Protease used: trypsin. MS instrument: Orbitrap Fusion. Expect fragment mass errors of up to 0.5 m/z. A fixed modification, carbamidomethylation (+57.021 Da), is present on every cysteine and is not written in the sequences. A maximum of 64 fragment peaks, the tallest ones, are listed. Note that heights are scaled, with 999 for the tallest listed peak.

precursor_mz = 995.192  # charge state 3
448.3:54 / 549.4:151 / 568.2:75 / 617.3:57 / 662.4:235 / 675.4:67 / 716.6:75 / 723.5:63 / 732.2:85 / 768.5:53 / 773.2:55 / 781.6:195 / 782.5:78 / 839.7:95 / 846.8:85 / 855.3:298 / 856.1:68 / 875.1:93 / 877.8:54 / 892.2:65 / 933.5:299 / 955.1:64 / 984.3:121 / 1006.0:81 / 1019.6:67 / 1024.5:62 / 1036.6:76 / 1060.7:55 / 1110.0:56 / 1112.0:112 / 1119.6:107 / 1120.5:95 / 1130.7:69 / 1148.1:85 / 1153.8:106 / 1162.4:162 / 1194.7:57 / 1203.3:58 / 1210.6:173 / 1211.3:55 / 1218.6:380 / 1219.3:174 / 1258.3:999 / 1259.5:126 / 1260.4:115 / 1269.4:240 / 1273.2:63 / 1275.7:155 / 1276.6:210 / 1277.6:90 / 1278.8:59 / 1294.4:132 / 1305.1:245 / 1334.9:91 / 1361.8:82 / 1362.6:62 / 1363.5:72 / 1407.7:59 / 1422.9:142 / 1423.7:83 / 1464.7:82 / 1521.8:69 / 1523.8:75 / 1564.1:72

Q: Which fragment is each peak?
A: 448.3 -> y4; 549.4 -> y5 +T; 662.4 -> y6 +L; 1119.6 -> y10; 1218.6 -> y11 +V; 1275.7 -> y12 +G; 1521.8 -> y14 +VF; 732.2 -> b15²⁺; 781.6 -> b16²⁺ +V; 855.3 -> b17²⁺ +F; 933.5 -> b19²⁺ +GV; 1112.0 -> b22²⁺ +NED; 1361.8 -> b27²⁺; 1120.5 -> y10+i

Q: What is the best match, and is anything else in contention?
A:
1. KVVISAPAGNDLPTVVFGVNEDVLTADDK - very high